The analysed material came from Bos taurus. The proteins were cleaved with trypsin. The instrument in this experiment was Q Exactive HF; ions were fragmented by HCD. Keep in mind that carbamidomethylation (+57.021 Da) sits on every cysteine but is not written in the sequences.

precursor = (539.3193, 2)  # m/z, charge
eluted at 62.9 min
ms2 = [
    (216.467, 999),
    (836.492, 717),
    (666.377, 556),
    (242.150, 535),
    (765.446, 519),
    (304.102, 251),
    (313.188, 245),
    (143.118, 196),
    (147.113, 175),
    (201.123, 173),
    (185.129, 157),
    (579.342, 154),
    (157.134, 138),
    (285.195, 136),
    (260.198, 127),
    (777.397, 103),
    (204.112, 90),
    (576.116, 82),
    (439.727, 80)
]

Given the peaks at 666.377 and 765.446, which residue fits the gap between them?
That is a gap of 99.069, so it matches valine (V) (residue mass 99.068).

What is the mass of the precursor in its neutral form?
Result 1076.624 Da; calc: (m/z − 1.00728) × 2.

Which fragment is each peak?
y1 = 147.113, y2 = 260.198, y5 = 579.342, y6 = 666.377, y7 = 765.446, y8 = 836.492, b3 = 242.150, b4 = 313.188, a4 = 285.195, internal IA-CO = 157.134, internal IA = 185.129

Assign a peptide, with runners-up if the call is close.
{"AGIAVSAFTLK": "99%"}